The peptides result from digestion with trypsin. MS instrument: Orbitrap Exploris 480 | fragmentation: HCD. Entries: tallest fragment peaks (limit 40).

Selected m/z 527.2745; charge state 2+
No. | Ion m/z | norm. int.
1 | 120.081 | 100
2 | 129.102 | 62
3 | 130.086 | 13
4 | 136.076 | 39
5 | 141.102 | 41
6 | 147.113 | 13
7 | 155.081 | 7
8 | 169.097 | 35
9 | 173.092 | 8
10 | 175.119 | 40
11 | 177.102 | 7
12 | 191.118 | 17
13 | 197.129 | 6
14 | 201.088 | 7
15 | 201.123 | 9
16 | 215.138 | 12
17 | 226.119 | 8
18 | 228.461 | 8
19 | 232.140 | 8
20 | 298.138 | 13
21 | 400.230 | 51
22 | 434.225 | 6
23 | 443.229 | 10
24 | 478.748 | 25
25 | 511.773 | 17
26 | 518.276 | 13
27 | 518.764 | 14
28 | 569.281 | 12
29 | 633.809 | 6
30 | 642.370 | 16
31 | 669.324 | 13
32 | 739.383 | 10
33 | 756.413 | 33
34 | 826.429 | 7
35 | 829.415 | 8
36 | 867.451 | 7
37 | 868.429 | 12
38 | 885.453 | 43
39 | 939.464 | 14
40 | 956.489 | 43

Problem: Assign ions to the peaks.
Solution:
175.12,y1
400.23,y3
642.37,y5
756.41,y6
885.45,y7
443.23,y7 2+
956.49,y8
478.75,y8 2+
169.10,b2
298.14,b3
739.38,y6-NH3
867.45,y7-H2O
868.43,y7-NH3
434.23,y7-H2O 2+
939.46,y8-NH3
141.10,a2
518.76,precursor-NH3 2+
173.09,int AE-CO
201.09,int AE
226.12,int PQ

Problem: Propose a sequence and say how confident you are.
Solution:
* PAENNKPQR [confident]

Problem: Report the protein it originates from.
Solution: Mitochondrial mRNA pseudouridine synthase RPUSD3 (RPUSD3, Q6P087), residues 279 to 287.

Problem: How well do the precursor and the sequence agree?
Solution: Calculated m/z 527.2754 implies an error of -1.8 ppm.